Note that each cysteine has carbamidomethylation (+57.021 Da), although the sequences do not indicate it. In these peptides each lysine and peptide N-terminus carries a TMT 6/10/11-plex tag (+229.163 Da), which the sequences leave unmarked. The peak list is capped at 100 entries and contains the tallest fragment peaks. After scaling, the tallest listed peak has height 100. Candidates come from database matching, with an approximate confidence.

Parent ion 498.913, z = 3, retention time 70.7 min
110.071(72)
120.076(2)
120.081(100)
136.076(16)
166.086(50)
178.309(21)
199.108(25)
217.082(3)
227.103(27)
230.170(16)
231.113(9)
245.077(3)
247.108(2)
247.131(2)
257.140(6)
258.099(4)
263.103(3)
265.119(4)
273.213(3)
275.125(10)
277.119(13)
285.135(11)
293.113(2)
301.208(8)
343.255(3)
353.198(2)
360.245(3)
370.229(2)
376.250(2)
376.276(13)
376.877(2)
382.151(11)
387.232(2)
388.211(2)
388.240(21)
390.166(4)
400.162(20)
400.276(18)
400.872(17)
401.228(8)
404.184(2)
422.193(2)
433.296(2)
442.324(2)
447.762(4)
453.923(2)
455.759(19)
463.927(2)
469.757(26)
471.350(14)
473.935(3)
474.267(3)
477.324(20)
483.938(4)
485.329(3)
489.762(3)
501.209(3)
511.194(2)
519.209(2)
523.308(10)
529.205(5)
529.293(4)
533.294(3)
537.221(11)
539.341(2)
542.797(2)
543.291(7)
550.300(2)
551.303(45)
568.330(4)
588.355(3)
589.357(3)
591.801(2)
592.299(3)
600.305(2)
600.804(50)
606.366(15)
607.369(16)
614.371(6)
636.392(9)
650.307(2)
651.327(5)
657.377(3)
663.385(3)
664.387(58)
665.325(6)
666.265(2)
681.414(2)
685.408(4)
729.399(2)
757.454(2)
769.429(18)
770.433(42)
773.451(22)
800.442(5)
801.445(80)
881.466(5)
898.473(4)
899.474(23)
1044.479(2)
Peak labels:
immonium H: 110.071
immonium F: 120.081
immonium Y: 136.076
y1: 166.086
internal DE-CO: 217.082
tag ion: 230.170
internal DE: 245.077
internal HH-CO: 247.131
internal HF-CO: 257.140
internal FD: 263.103
a1: 273.213
internal HH: 275.125
y2-H2O: 277.119
internal HF: 285.135
b1: 301.208
a2: 360.245
b2-H2O: 370.229
internal LHH: 388.211
b2: 388.240
internal HFD: 400.162
b5²⁺: 401.228
internal HHF: 422.193
b6²⁺: 469.757
a3: 523.308
internal HFDE: 529.205
b3-H2O: 533.294
internal HHFD: 537.221
b7²⁺: 543.291
b3: 551.303
b8-H2O²⁺: 591.801
b8²⁺: 600.804
a4: 636.392
b4: 664.387
b9²⁺: 665.325
a5: 773.451
b5: 801.445
Sequence: ASYLHHFDEF
Conf.: very strong
Theoretical neutral mass: 1493.7142 Da
Share of listed intensity explained: 61%
Cleavages seen: 9 of 9
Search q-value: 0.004
Precursor neutral mass: 1493.717 Da
Residues whose order the peaks leave open: none

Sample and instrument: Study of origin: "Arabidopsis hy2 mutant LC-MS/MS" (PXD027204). This one is from Arabidopsis thaliana. Conditions of this sample: strain: Col-4; material: seedlings; genotype: wild type; medium: half-strength Murashige and Skoog, 1% sucrose, agar; fraction: 5. Proteolysis: trypsin. The peptide ions were fragmented by HCD; the mass spectrometer was Orbitrap Fusion Lumos.